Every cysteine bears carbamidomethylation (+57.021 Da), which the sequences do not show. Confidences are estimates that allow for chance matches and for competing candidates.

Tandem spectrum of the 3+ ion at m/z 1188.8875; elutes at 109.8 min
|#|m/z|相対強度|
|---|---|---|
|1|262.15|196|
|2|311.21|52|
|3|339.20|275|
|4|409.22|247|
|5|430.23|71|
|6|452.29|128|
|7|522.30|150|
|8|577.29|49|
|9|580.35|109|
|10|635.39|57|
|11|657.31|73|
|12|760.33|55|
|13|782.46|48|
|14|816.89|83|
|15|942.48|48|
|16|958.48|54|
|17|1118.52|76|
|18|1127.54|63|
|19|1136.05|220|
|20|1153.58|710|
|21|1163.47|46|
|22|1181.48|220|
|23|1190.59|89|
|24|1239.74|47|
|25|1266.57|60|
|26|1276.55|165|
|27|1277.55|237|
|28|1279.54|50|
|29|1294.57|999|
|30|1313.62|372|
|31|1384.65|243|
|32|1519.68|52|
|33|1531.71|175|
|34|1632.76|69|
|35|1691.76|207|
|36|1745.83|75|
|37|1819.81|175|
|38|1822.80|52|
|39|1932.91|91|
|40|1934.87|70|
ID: EATDDGHNNNLLPQIIQCFACPNCFLLFSR (99%)
Molecular formula: C154H234N44O48S3
Theoretical neutral mass: 3563.6384 Da
Precursor error: +0.6 ppm
Matched intensity: 90%
Protein match: E3 SUMO-protein ligase ZNF451 (ZNF451, Q9Y4E5)
Residues: 235-264
Organism: Homo sapiens
Measured neutral mass: 3563.641 Da
Ions assigned: y2 at 262.15 | internal-LPQ at 339.20 | y3 at 409.22 | internal-LLPQ at 452.29 | y4 at 522.30 | y9^2 at 577.29 | internal-PQIIQ at 580.35 | y5 at 635.39 | y10^2 at 657.31 | y6 at 782.46 | b15^2 at 816.89 | y7 at 942.48 | y18-NH3^2 at 1127.54 | y18^2 at 1136.05 | y9 at 1153.58 | b11-H2O at 1163.47 | b11 at 1181.48 | a12 at 1266.57 | b12-H2O at 1276.55 | b12-NH3 at 1277.55 | b12 at 1294.57 | y10 at 1313.62 | y11 at 1384.65 | b14 at 1519.68 | y12 at 1531.71 | b15 at 1632.76 | y13 at 1691.76 | b16 at 1745.83 | y14 at 1819.81 | y15 at 1932.91

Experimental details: Sample origin: Homo sapiens. Sample details: strain: U2OS; treatment: hydroxyurea; time: 24 h; extract: His10-SUMO-2 conjugate purification (denaturing). Protease: trypsin. Fragmentation technique: HCD.